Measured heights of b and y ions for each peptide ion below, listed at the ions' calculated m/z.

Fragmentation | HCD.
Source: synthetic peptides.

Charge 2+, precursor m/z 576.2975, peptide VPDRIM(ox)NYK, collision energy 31
(147.113, 330) = y_1
(197.128, 161) = b_2
(310.176, 181) = y_2
(312.155, 44) = b_3
(420.723, 155) = y_6²⁺
(421.713, 118) = b_7²⁺
(424.219, 100) = y_3
(468.257, 69) = b_4
(478.237, 39) = y_7²⁺
(503.245, 64) = b_8²⁺
(526.763, 999) = y_8²⁺
(571.254, 37) = y_4
(581.341, 47) = b_5
(684.339, 15) = y_5
(728.376, 116) = b_6
(840.440, 42) = y_6
(842.419, 270) = b_7
(955.467, 90) = y_7
(1005.482, 180) = b_8
(1052.519, 192) = y_8

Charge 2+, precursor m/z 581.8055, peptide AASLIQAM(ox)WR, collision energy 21
(143.081, 69) = b_2
(175.119, 56) = y_1
(230.114, 146) = b_3
(343.198, 325) = b_4
(354.168, 15) = y_5²⁺
(361.198, 120) = y_2
(410.710, 120) = y_6²⁺
(456.282, 341) = b_5
(467.252, 83) = y_7²⁺
(508.234, 166) = y_3
(510.768, 371) = y_8²⁺
(546.287, 41) = y_9²⁺
(579.271, 436) = y_4
(584.340, 120) = b_6
(655.377, 61) = b_7
(707.329, 999) = y_5
(802.413, 52) = b_8
(820.413, 582) = y_6
(933.497, 78) = y_7
(988.492, 23) = b_9
(1020.530, 101) = y_8

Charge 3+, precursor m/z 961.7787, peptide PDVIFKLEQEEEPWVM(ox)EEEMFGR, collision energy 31
(175.119, 480) = y_1
(213.087, 967) = b_2
(232.140, 279) = y_2
(312.155, 999) = b_3
(379.209, 285) = y_3
(425.239, 338) = b_4
(510.249, 192) = y_4
(572.308, 137) = b_5
(639.292, 302) = y_5
(664.840, 101) = b_11²⁺
(713.810, 212) = y_11²⁺
(768.334, 230) = y_6
(813.487, 161) = b_7
(897.377, 320) = y_7
(942.529, 216) = b_8
(1044.412, 292) = y_8
(1143.481, 295) = y_9
(1426.613, 149) = y_11
(1457.716, 169) = b_12

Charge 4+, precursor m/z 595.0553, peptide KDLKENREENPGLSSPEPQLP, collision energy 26
(116.071, 999) = y_1
(229.155, 202) = y_2
(244.129, 51) = b_2
(451.897, 25) = b_11³⁺
(454.266, 159) = y_4
(470.904, 259) = b_12³⁺
(508.599, 110) = b_13³⁺
(537.609, 59) = b_14³⁺
(566.620, 40) = b_15³⁺
(583.309, 34) = y_5
(598.971, 43) = b_16³⁺
(628.815, 148) = b_10²⁺
(641.985, 266) = b_17³⁺
(674.336, 139) = y_18³⁺
(680.361, 198) = y_6
(705.852, 537) = b_12²⁺
(717.022, 327) = b_19³⁺
(728.394, 32) = b_6
(754.717, 214) = b_20³⁺
(762.394, 428) = b_13²⁺
(805.910, 191) = b_14²⁺
(849.426, 316) = b_15²⁺
(962.474, 626) = b_17²⁺
(1013.537, 42) = b_8
(1075.030, 165) = b_19²⁺

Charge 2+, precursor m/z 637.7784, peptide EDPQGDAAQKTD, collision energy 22
(134.045, 6) = y_1
(235.092, 88) = y_2
(245.077, 38) = b_2
(342.130, 4) = b_3
(363.187, 121) = y_3
(470.188, 25) = b_4
(491.246, 44) = y_4
(515.744, 999) = y_10²⁺
(520.736, 10) = b_10²⁺
(527.210, 10) = b_5
(571.260, 81) = b_11²⁺
(573.257, 28) = y_11²⁺
(633.320, 55) = y_6
(642.237, 17) = b_6
(713.274, 22) = b_7
(748.347, 26) = y_7
(784.311, 26) = b_8
(805.369, 117) = y_8
(912.369, 50) = b_9
(933.427, 15) = y_9
(1030.480, 71) = y_10
(1040.464, 31) = b_10

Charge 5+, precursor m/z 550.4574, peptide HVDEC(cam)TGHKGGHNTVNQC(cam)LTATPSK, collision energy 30
(147.113, 53) = y_1
(234.145, 66) = y_2
(237.135, 195) = b_2
(331.198, 672) = y_3
(432.245, 173) = y_4
(481.204, 51) = b_4
(503.282, 273) = y_5
(510.888, 341) = b_14³⁺
(532.733, 63) = b_9²⁺
(581.925, 630) = b_16³⁺
(604.330, 999) = y_6
(624.612, 768) = b_17³⁺
(658.283, 50) = b_12²⁺
(677.955, 231) = b_18³⁺
(717.414, 237) = y_7
(815.363, 129) = b_15²⁺
(877.445, 38) = y_8

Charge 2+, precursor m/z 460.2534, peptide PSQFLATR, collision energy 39
(175.119, 352) = y_1
(185.092, 190) = b_2
(230.648, 12) = y_4²⁺
(276.167, 97) = y_2
(313.151, 98) = b_3
(347.204, 266) = y_3
(460.288, 396) = y_4
(607.356, 559) = y_5
(735.415, 375) = y_6
(822.447, 999) = y_7

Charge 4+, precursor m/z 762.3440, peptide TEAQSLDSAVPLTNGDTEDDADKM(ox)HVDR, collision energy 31
(175.119, 197) = y_1
(231.098, 197) = b_2
(290.146, 53) = y_2
(302.135, 71) = b_3
(389.214, 48) = y_3
(401.205, 29) = y_6²⁺
(430.193, 92) = b_4
(494.237, 51) = y_8²⁺
(517.225, 77) = b_5
(526.273, 93) = y_4
(551.751, 26) = y_9²⁺
(630.309, 61) = b_6
(673.309, 95) = y_5
(673.786, 15) = y_11²⁺
(682.301, 710) = y_18³⁺
(715.324, 50) = y_19³⁺
(724.310, 79) = y_12²⁺
(745.336, 105) = b_7
(781.823, 48) = y_13²⁺
(801.404, 103) = y_6
(810.334, 127) = y_14²⁺
(832.368, 88) = b_8
(867.355, 261) = y_15²⁺
(903.405, 210) = b_9
(916.431, 22) = y_7
(917.879, 501) = y_16²⁺
(939.426, 19) = y_26³⁺
(974.421, 158) = y_17²⁺
(982.440, 61) = y_27³⁺
(987.468, 49) = y_8
(1002.474, 73) = b_10
(1022.947, 999) = y_18²⁺
(1072.482, 21) = y_19²⁺
(1102.495, 36) = y_9
(1217.521, 31) = y_10
(1447.612, 33) = y_12